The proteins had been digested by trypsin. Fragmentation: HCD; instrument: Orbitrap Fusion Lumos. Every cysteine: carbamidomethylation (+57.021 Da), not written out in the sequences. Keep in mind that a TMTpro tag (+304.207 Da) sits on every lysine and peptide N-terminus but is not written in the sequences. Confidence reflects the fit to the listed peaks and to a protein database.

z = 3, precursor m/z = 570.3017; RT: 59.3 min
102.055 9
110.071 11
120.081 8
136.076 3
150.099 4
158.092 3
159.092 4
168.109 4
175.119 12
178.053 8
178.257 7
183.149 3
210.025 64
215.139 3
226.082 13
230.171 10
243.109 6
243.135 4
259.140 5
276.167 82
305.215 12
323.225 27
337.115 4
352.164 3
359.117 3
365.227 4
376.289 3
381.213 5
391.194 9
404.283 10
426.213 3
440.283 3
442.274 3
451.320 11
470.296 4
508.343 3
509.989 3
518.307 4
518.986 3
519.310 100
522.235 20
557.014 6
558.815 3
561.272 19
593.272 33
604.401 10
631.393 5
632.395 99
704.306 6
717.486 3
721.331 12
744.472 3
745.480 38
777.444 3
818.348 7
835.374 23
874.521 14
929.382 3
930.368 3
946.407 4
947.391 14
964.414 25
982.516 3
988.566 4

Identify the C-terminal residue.
R (arginine).

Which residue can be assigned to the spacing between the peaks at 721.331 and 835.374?
The observed gap, 114.043, agrees with the residue mass of asparagine (N), 114.043.

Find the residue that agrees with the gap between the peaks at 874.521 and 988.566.
Difference 114.045, in line with asparagine (N) (residue mass 114.043).

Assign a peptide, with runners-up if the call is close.
VDILENQAMDTR
P(correct): 99%
Alternative assignments: none found

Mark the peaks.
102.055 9 imm. E
110.071 11 unassigned
120.081 8 unassigned
136.076 3 unassigned
150.099 4 unassigned
158.092 3 y1-NH3
159.092 4 unassigned
168.109 4 unassigned
175.119 12 y1
178.053 8 unassigned
178.257 7 unassigned
183.149 3 unassigned
210.025 64 unassigned
215.139 3 internal-LE-CO
226.082 13 unassigned
230.171 10 unassigned
243.109 6 internal-NQ
243.135 4 internal-LE
259.140 5 y2-NH3
276.167 82 y2
305.215 12 cleaved tag
323.225 27 unassigned
337.115 4 unassigned
352.164 3 y6-H2O²⁺
359.117 3 unassigned
365.227 4 unassigned
376.289 3 a1
381.213 5 unassigned
391.194 9 y3
404.283 10 b1
426.213 3 unassigned
440.283 3 unassigned
442.274 3 unassigned
451.320 11 unassigned
470.296 4 unassigned
508.343 3 unassigned
509.989 3 unassigned
518.307 4 unassigned
518.986 3 unassigned
519.310 100 b2
522.235 20 y4
557.014 6 unassigned
558.815 3 unassigned
561.272 19 unassigned
593.272 33 y5
604.401 10 a3
631.393 5 unassigned
632.395 99 b3
704.306 6 y6-NH3
717.486 3 a4
721.331 12 y6
744.472 3 unassigned
745.480 38 b4
777.444 3 unassigned
818.348 7 y7-NH3
835.374 23 y7
874.521 14 b5
929.382 3 unassigned
930.368 3 unassigned
946.407 4 y8-H2O
947.391 14 y8-NH3
964.414 25 y8
982.516 3 unassigned
988.566 4 b6

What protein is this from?
Glutathione S-transferase Mu 2 (Gstm2, P15626), residues 97 to 108.

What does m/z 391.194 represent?
For m/z 391.194, the assignment is y3: the last 3 residues (DTR), charge 1+.

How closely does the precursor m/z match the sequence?
m/z calculated: 570.3002. Resulting error: +2.7 ppm.